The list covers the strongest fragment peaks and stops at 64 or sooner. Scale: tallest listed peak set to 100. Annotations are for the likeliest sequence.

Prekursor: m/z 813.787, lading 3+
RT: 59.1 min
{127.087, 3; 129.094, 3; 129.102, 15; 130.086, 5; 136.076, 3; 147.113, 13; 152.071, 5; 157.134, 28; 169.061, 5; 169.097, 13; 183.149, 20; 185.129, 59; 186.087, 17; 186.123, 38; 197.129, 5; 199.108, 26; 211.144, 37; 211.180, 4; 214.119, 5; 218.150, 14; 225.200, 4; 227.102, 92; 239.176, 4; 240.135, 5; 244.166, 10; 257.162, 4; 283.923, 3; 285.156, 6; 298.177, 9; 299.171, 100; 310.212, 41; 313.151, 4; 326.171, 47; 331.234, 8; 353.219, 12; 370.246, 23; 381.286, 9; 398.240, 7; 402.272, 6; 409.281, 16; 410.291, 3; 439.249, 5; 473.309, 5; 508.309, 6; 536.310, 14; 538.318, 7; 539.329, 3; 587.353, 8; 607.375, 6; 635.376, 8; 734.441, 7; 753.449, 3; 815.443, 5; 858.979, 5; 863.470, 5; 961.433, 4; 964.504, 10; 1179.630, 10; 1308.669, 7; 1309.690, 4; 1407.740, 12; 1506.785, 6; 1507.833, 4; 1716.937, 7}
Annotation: 129.102 [y1-H2O], 130.086 [y1-NH3], 147.113 [y1], 157.134 [a2], 185.129 [b2], 218.150 [y2], 285.156 [internal ANV], 299.171 [b3], 310.212 [internal VPL], 326.171 [internal VPE], 331.234 [y3], 370.246 [a4], 398.240 [b4], 402.272 [y4], 409.281 [internal VPLV], 473.309 [y5], 536.310 [internal PEVPL], 587.353 [y6], 635.376 [internal PEVPLV], 858.979 [y16²⁺], 863.470 [y8], 964.504 [y9], 1179.630 [y11], 1308.669 [y12], 1407.740 [y13], 1716.937 [y16]
Possible sequences:
- IANVPEVPLVVESKTFENAAIAK 99%
Monoisotopic mass: 2438.3421 Da
Bond coverage: 15 of 22
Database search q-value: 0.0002

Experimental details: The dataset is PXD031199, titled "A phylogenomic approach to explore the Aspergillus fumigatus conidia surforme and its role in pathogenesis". Experimental condition: material: conidial surface peptides (trypsin shaving); medium: potato dextrose agar. Enzyme: trypsin. The data come from Q Exactive HF.